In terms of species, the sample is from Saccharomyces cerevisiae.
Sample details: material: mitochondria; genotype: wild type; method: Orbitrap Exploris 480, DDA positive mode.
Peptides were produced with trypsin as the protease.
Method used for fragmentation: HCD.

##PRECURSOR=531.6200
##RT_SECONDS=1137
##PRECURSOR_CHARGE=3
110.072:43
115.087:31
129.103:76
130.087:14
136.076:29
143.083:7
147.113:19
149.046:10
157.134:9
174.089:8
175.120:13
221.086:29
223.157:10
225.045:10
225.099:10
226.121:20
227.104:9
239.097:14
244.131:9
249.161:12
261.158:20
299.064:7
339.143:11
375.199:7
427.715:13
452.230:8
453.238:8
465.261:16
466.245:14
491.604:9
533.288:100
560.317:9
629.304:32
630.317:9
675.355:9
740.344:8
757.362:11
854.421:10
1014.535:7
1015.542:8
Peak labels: y1 147.113; y2 261.158; y3 375.199; b3 339.143; b4 452.230; y1-H2O 129.103; y1-NH3 130.087; y2-NH3 244.131; a2 174.089; imm. H 110.072
Match: NSHIKPELDALNNK
Reliability: 90%
Elemental formula: C68H113N21O23
Intensity explained: 31%
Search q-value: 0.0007
Neutral mass: 1591.838 Da
Order not fixed by the main ion series: N1-H3, K5-L11